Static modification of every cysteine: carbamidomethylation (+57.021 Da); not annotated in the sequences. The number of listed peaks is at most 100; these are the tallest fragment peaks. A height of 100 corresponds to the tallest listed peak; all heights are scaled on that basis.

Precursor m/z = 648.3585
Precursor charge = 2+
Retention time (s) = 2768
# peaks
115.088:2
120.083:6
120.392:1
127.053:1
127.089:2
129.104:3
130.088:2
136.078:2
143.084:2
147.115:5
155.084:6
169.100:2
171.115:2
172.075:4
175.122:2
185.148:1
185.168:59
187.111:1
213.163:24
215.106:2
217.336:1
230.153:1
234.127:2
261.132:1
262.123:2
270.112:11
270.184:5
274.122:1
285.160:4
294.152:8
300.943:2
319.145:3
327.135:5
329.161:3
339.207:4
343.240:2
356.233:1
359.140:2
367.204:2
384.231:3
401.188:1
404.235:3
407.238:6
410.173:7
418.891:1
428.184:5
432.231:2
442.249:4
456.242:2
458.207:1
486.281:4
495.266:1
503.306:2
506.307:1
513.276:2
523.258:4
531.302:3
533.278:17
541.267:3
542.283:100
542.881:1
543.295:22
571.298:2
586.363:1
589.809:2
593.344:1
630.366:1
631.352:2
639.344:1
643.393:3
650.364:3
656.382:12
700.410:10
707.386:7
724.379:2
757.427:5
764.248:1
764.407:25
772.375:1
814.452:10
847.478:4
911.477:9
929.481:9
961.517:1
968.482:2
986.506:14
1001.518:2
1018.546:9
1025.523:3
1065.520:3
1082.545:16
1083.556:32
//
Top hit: VLGNFGGGSVLM[Oxidation]K via the M+1 peak - probable
Modifications: oxidation on M12 | Molecular formula: C57H95N15O17S | Monoisotopic mass: 1293.6751 Da | Explained intensity: 49% | Cleavages seen: 11 of 12 | Residues whose order the peaks leave open: V1-L2
Ions assigned:
ion	m/z
a2	185.168
y11 isotope	1083.556
y8	764.407
b2	213.163
y11	1082.545
y8-CH4SO	700.410
y9	911.477
y11-CH4SO	1018.546
y2	294.152
y7	707.386
y3	407.238
Imm-F	120.083
b3	270.184
y1	147.115
internal LGN	285.160
internal GGG	172.075
y9-CH4SO	847.478
b4	384.231
y1-H2O	129.104
b5	531.302
y11-NH3	1065.520
y6	650.364
y10	1025.523
internal GNF	319.145
b4-NH3	367.204
y9++	456.242
a5	503.306
y1-NH3	130.088
internal FGG	262.123
internal LGNF	432.231
y12-NH3++	589.809
y3-CH4SO	343.240
b6-NH3	571.298
y5	593.344
prec-NH3++	639.344
y4	506.307
a4	356.233
y2-CH4SO	230.153
y10-CH4SO	961.517
b9-NH3	772.375
y6-CH4SO	586.363

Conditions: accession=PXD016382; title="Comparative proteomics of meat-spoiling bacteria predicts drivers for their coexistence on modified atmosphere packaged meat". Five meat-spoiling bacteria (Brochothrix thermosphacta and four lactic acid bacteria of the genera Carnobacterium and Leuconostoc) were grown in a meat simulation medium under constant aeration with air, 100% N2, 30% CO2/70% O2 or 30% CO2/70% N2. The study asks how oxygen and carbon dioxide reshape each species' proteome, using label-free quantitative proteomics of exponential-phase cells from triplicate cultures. Experimental condition: material: bacterial cells; medium: meat simulation medium; time: exponential growth phase. Digestion: trypsin. Precursors were fragmented using HCD; instrument: Q Exactive HF-X.